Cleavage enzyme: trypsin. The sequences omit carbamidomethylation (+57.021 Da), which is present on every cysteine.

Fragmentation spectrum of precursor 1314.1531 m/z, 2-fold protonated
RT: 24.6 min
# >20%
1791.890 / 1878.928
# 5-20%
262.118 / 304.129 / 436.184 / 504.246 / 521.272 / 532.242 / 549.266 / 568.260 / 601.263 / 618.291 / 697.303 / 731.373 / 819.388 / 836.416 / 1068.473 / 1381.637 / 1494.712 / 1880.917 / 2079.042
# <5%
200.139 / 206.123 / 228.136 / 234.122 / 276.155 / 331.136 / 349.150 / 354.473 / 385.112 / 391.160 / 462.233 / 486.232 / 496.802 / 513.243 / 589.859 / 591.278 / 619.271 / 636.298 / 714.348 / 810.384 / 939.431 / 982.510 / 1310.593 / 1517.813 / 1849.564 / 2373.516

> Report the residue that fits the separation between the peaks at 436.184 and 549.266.
The match is leucine or isoleucine (L/I): gap 113.082, residue mass 113.084.

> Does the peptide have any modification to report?
The answer is no.

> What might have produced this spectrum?
1) SSFNISLSPSLLAEIEEIEYEEK [0.99]

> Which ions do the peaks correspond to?
276.155: y2
568.260: y4
697.303: y5
810.384: y6
939.431: y7
1068.473: y8
1310.593: y10
1381.637: y11
1494.712: y12
1791.890: y15
1878.928: y16
2079.042: y18
436.184: b4
549.266: b5
636.298: b6
836.416: b8
304.129: b3-H2O
532.242: b5-NH3
618.291: b6-H2O
619.271: b6-NH3
731.373: b7-H2O
819.388: b8-NH3
521.272: a5
200.139: internal NI-CO
228.136: internal NI
234.122: internal FN-CO
262.118: internal FN
349.150: internal SFN
462.233: internal SFNI

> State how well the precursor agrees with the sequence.
The error is +0.6 ppm, given a calculated m/z of 1314.1524.